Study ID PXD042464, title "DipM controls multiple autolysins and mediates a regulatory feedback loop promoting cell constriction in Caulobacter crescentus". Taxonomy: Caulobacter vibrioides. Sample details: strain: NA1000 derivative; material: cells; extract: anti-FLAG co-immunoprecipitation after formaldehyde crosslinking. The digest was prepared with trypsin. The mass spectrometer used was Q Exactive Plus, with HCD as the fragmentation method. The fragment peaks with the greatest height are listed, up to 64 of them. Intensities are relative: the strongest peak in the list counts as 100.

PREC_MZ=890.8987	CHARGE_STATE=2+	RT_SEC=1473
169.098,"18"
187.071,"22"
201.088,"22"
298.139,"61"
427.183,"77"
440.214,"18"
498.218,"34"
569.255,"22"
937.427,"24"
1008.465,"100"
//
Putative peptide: APAEEAPAAEAPAEEAAEG
Estimated confidence: 0.90
Calculated monoisotopic mass: 1779.7799 Da; Explained intensity: 100%; Observed mass: 1779.783 Da; Specificity: one end was not made by the enzyme; Residues the ladder does not order: A1-P2, A3-E5, P7-E10, P12-G19
Fragment matches:
- b11, 1008.465
- internal PAEE, 427.183
- internal PAE, 298.139
- b5, 498.218
- b10, 937.427
- internal AE, 201.088
- b6, 569.255
- y2-H2O, 187.071
- internal PAAEA, 440.214
- b2, 169.098